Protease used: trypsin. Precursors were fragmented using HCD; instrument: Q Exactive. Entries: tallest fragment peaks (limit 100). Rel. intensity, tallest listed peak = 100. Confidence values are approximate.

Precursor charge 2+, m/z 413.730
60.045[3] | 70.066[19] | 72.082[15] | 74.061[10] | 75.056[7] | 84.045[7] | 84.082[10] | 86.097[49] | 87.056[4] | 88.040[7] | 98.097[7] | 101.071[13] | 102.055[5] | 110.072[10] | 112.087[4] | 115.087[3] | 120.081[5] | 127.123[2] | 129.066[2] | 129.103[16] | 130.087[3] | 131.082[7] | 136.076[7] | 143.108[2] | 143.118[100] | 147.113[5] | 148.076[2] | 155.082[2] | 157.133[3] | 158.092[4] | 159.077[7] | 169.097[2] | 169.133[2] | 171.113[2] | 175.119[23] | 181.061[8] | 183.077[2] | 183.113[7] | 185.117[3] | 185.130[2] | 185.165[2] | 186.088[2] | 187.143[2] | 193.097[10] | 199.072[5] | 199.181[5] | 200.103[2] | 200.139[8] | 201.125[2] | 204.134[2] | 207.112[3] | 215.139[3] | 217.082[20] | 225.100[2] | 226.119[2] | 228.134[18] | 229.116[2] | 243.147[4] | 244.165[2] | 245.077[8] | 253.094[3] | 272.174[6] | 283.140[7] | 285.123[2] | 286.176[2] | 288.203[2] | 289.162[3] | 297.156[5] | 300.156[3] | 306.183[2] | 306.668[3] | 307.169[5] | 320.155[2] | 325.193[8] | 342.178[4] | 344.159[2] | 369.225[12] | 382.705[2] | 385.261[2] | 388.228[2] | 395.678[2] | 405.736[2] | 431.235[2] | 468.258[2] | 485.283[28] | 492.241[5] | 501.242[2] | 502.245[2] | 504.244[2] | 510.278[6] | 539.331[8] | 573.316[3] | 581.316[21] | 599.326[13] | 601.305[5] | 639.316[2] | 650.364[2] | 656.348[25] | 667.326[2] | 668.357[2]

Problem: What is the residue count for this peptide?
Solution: Length: 7 residues.

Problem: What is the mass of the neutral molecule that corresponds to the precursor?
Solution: Mass (neutral) 825.445 Da, computed as (m/z − 1.00728) × 2.

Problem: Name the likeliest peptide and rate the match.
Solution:
- (+57.02)-IGNPVNR (85%)

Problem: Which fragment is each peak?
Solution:
  175.119 y1
  289.162 y2
  388.228 y3
  485.283 y4
  243.147 y4(2+)
  599.326 y5
  656.348 y6
  171.113 b1
  228.134 b2
  342.178 b3
  158.092 y1-17
  468.258 y4-17
  639.316 y6-17
  143.118 a1
  200.139 a2
  70.066 imm(P)
  72.082 imm(V)
  86.097 imm(L/I)
  87.056 imm(N)
  112.087 imm(R-17)

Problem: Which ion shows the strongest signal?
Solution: That's a1 at m/z 143.118, in other words the first residue (I), charge 1+, minus CO.